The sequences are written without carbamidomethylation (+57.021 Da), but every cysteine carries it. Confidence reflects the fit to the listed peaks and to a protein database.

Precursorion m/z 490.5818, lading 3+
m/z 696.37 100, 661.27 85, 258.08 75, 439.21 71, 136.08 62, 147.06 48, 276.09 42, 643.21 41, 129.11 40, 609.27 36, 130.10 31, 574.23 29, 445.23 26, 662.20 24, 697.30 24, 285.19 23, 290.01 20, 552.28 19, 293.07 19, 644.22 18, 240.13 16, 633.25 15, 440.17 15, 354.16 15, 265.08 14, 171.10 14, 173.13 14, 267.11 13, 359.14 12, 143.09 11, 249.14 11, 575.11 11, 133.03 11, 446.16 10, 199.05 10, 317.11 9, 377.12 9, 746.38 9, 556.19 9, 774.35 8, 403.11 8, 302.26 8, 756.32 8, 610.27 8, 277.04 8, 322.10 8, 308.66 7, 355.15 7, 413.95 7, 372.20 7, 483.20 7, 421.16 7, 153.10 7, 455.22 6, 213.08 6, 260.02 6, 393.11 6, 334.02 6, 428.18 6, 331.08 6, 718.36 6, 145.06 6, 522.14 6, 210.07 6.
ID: KGVCESISGIYEK (99%)
Modifications: only the fixed ones; Monoisotopic mass: 1468.7232 Da; Bonds covered: 11 of 12; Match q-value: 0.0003; Observed mass: 1468.724 Da; Order not fixed by the main ion series: K1-G2
Fragment ions:
696.37	y6+
661.27	b6+
258.08	y2-H2O+
439.21	y3+
136.08	imm(Y)
147.06	y1+
276.09	y2+
643.21	y11++
129.11	y1-H2O+
609.27	y5+
574.23	b5+
445.23	b4+
662.20	b6+ iso1
697.30	y6+ iso1
285.19	b3+
552.28	y4+
440.17	y3+ iso1
267.11	b3-H2O+
143.09	b3++
575.11	b5+ iso1
446.16	b4+ iso1
556.19	b5-H2O+
774.35	b7+
756.32	b7-H2O+
610.27	y5+ iso1
322.10	b6-H2O++
421.16	y3-H2O+
428.18	b4-NH3+
331.08	b6++

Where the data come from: Protease used: trypsin. Fragmentation = HCD. Fragment masses are of low resolution, good to about 0.5 m/z.